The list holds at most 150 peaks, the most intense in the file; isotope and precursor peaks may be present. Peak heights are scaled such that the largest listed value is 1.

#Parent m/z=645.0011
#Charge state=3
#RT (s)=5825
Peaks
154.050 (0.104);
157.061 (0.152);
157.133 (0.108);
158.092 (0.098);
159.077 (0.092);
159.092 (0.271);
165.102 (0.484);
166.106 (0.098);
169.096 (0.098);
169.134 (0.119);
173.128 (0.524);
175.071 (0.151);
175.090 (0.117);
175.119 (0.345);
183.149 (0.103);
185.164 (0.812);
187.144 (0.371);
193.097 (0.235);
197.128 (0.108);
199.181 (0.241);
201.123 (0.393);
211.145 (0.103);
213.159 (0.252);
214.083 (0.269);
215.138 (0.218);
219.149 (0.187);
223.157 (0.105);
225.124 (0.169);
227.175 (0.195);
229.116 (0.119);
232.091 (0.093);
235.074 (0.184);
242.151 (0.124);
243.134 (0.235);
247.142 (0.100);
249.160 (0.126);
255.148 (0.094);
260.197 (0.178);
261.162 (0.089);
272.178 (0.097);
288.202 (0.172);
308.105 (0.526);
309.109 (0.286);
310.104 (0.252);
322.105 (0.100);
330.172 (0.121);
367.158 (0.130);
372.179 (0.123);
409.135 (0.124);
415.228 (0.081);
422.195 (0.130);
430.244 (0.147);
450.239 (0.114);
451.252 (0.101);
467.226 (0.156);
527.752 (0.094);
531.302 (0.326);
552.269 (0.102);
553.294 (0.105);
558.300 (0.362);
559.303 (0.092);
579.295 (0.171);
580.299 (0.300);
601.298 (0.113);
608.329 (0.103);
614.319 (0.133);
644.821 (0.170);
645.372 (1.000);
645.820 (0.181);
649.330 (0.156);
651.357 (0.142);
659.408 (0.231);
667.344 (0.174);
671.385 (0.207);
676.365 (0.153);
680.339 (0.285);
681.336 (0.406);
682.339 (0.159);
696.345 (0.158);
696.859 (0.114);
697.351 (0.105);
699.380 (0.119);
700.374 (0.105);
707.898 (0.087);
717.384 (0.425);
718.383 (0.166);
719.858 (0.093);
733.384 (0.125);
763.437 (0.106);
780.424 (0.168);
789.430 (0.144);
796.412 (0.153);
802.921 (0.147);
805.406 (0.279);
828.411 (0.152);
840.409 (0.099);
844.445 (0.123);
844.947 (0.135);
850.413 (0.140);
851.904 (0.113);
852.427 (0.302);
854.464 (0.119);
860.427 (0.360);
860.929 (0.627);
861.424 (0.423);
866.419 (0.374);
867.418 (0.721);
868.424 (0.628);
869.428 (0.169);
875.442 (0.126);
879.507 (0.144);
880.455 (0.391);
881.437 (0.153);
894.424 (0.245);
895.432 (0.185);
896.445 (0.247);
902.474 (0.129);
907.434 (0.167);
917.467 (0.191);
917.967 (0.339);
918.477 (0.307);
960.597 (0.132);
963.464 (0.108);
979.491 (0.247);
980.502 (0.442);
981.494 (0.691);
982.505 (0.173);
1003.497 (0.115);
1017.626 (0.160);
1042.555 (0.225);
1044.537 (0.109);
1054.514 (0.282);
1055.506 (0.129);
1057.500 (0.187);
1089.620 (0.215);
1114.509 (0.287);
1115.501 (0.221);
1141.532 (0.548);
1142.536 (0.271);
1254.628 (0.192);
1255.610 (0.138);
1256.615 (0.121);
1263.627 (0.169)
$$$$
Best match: VLESIHLSPEEYEFLK (0.99)
PTMs: none
Elemental formula: C90H137N19O28
Share of listed intensity explained: 18%
Backbone bonds with an ion: 10 of 15
Identified fragments: a2 185.16, b2 213.16, y2 260.20, y8(2+) 527.75, b10(2+) 553.29, y11(2+) 696.35, y5 699.38, y13(2+) 796.41, y6 828.41, y14-H2O(2+) 851.90, y14-NH3(2+) 852.43, y14(2+) 860.93, y14(2+)+i 861.42, b8 879.51, y15(2+) 917.47, y15(2+)+i 917.97, y8 1054.51, y9 1141.53, y9+i 1142.54, y10 1254.63

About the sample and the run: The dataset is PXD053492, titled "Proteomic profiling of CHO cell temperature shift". The origin of the sample is Cricetulus griseus. The sample: strain: CHO-K1 (monoclonal antibody producing); material: cells; medium: SFM-II; treatment: temperature shift to 31 °C. The proteins underwent trypsin digestion. Recorded with HCD fragmentation (instrument: Orbitrap Eclipse).